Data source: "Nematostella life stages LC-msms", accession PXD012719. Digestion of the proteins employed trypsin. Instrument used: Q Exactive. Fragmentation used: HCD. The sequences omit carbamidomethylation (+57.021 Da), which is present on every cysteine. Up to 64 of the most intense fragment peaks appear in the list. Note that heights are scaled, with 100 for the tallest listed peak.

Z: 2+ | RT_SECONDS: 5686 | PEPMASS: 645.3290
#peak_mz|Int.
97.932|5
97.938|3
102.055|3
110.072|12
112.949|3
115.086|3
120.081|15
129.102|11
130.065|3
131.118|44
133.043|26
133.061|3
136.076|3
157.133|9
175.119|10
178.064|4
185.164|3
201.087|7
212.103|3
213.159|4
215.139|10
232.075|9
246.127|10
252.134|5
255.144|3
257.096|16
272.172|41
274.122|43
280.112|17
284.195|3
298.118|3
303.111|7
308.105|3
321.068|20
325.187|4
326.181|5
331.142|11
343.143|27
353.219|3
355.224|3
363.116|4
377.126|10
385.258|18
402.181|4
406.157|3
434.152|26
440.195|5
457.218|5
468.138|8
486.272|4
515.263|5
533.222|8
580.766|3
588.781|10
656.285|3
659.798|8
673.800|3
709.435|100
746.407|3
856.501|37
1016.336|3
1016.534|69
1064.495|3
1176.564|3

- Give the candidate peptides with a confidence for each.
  {"ICCFPNILPR": 0.99}

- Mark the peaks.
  {"y1+": 175.119, "y2+": 272.172, "y3+": 385.258, "y6+": 709.435, "y6++": 355.224, "y7+": 856.501, "y8+": 1016.534, "y9+": 1176.564, "y9++": 588.781, "b2+": 274.122, "b3+": 434.152, "y2-NH3+": 255.144, "a2+": 246.127, "a3+": 406.157, "internal-PN": 212.103, "internal-CF-CO": 280.112, "internal-CF": 308.105, "internal-CC": 321.068, "internal-PNI": 325.187, "internal-CCF": 468.138, "Imm-F": 120.081, "Imm-C(cam)": 133.043}